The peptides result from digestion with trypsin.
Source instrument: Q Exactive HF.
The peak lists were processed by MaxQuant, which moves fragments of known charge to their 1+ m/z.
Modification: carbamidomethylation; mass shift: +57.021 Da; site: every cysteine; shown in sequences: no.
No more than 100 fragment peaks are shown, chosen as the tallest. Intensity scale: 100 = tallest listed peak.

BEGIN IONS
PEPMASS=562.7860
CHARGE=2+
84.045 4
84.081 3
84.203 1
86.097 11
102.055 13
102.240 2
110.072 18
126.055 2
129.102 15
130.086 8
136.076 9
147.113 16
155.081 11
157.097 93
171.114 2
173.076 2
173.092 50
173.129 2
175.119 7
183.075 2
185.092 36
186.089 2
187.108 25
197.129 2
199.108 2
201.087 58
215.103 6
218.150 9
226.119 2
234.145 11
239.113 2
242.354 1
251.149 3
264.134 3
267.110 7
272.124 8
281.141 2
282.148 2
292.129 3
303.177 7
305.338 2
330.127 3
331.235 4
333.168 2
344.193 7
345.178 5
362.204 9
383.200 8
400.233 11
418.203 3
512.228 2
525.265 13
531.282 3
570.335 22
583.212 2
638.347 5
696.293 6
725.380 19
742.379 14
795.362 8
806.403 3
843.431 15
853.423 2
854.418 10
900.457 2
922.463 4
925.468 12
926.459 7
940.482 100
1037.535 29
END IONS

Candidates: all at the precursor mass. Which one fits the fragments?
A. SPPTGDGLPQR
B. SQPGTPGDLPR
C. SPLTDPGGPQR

A: SPPTGDGLPQR. Series b and y, matched ions: 11 for A, 2 for B and 6 for C.

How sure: confident
Marked peaks:
* 940.482 = y9
* 157.097 = a2
* 185.092 = b2
* 1037.535 = y10
* 570.335 = y5
* 843.431 = y8
* 742.379 = y7
* 86.097 = imm(L/I)
* 400.233 = y3
* 383.200 = b4
* 303.177 = y2
* 175.119 = y1
* 922.463 = y9-H2O
* 84.045 = imm(Q-NH3)
* 264.134 = b3-H2O
* 171.114 = int(GL)
* 199.108 = int(PT)
* 226.119 = int(PQ)
* 282.148 = b3